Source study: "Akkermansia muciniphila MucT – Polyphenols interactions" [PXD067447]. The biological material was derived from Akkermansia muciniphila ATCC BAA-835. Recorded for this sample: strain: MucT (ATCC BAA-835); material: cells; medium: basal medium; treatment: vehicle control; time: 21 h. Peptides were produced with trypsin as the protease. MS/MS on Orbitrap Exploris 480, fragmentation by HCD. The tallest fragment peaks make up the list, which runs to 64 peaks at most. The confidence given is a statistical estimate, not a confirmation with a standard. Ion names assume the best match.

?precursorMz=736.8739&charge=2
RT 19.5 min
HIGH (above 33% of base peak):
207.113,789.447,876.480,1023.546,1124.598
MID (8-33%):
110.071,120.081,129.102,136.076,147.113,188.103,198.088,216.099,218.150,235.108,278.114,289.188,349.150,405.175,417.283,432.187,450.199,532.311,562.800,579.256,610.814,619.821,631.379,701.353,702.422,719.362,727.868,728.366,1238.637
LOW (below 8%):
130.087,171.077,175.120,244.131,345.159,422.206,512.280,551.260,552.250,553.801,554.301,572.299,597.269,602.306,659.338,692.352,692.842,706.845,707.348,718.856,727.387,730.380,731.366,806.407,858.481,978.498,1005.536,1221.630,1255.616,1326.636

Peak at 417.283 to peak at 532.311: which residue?
For a gap of 115.028, the match is aspartate (D), with residue mass 115.027.

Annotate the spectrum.
y1 at 147.113 | y2 at 218.150 | y3 at 289.188 | y4 at 417.283 | y5 at 532.311 | y6 at 631.379 | y7 at 702.422 | y8 at 789.447 | y9 at 876.480 | y10 at 1023.546 | y10^2+ at 512.280 | y11 at 1124.598 | y11^2+ at 562.800 | y12 at 1238.637 | y12^2+ at 619.821 | y13^2+ at 701.353 | b2 at 235.108 | b3 at 349.150 | b4 at 450.199 | b5 at 597.269 | b13 at 1326.636 | y1-18 at 129.102 | y1-17 at 130.087 | y9-18 at 858.481 | y10-18 at 1005.536 | y11-18^2+ at 553.801 | y12-17 at 1221.630 | y12-18^2+ at 610.814 | y13-18^2+ at 692.352 | y13-17^2+ at 692.842 | b4-18 at 432.187 | b5-18 at 579.256 | a2 at 207.113 | a4 at 422.206 | prec-18^2+ at 727.868 | prec-17^2+ at 728.366 | NT-28 internal at 188.103 | NT-18 internal at 198.088 | NT internal at 216.099 | DK internal at 244.131 | YN internal at 278.114 | imm. F at 120.081 | imm. Y at 136.076 | y11-18^2+ isotope at 554.301

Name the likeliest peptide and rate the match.
AYNTFSSAVDKAAK [secure]

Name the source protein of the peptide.
Small ribosomal subunit protein bS20 (rpsT, B2UM23), residues 50 to 63.